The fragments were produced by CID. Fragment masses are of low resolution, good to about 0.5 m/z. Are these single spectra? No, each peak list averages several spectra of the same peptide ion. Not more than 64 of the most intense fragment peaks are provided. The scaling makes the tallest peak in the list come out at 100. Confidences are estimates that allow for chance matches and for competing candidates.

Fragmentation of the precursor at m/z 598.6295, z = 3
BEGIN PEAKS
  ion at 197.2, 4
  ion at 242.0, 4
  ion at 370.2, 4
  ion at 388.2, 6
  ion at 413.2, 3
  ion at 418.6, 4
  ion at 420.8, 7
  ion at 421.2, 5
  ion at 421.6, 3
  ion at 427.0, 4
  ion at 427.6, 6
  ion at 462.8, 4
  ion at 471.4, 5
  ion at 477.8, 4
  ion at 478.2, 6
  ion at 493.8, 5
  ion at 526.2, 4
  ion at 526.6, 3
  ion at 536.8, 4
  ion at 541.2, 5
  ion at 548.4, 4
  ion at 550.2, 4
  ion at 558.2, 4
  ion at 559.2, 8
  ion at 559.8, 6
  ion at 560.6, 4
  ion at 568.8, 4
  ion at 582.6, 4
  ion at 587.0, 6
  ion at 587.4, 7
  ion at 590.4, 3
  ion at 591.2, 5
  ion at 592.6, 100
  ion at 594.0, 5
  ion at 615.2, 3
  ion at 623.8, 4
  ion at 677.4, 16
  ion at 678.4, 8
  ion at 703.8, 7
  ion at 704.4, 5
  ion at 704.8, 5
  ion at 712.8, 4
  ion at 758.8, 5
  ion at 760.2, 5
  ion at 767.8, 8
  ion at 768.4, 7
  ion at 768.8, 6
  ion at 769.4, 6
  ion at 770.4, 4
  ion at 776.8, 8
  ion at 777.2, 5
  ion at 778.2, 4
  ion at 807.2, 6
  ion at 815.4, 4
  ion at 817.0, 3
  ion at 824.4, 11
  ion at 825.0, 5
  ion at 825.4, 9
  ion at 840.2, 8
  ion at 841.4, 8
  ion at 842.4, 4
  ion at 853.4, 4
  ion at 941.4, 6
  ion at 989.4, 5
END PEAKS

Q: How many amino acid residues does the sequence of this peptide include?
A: 15 residues.

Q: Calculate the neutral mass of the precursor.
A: 1792.867 Da, found by subtracting 1.00728 from the m/z and multiplying the difference by 3.

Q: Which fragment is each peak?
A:
388.2: y3 +IQK
677.4: y5 +EC[Carbamidomethyl]
941.4: y7 +TY
712.8: y12++
776.8: y13++ +Q
242.0: b2 +IK
853.4: b8
559.2: b10++ +TY
824.4: b14++
767.8: y13-H2O++
592.6: precursor-H2O+++
678.4: y5 isotope

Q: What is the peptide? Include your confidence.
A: IKQPEEGATYEC[Carbamidomethyl]IQK
P(correct): 0.99

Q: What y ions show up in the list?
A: y3, y5, y7, y12 and y13.